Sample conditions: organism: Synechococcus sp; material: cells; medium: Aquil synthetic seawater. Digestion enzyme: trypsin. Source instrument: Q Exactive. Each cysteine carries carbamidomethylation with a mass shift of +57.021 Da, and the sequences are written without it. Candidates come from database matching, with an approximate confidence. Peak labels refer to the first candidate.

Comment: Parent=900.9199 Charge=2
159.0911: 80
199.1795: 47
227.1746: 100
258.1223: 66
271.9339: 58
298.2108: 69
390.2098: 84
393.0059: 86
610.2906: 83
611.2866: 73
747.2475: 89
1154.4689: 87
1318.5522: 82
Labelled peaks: {"159.0911": "Imm-W", "199.1795": "a2", "227.1746": "b2", "258.1223": "AW internal", "298.2108": "b3", "390.2098": "y3", "610.2906": "y5", "1154.4689": "y9"}
Peptide call: ILAWYDNEWGYSQR (90%)
Theoretical neutral mass: 1799.8267 Da | Error: -0.8 ppm | Explained intensity: 61% | Bonds covered: 5 of 13 | Order taken from the database: W4-Y5, D6-W9, G10-Y11, S12-R14